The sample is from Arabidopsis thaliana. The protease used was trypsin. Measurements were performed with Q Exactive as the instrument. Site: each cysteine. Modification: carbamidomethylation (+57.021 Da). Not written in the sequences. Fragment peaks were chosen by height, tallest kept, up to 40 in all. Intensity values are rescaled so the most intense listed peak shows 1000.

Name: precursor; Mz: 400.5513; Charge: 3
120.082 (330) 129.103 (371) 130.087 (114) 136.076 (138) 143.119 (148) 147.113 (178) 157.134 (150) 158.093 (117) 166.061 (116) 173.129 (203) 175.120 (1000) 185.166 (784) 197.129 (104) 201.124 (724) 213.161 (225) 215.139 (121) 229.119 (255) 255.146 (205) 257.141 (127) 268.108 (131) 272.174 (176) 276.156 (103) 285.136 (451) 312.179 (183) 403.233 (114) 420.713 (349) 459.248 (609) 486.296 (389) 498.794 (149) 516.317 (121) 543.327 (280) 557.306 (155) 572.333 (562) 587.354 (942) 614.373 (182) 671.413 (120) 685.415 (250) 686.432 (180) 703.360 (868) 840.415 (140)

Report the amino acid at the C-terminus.
Arginine, written R.

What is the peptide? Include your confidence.
LVFHCGITPR
Assignment confidence: 99%

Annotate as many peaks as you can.
175.120: y1+; 272.174: y2+; 543.327: y5+; 703.360: y6+; 840.415: y7+; 420.713: y7++; 213.161: b2+; 158.093: y1-NH3+; 255.146: y2-NH3+; 185.166: a2+; 197.129: IT-H2O internal; 215.139: IT internal; 257.141: FH-CO internal; 285.136: FH internal; 120.082: immonium F

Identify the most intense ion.
The annotation at m/z 175.120 is y1+, which stands for the last residue (R), charge 1+.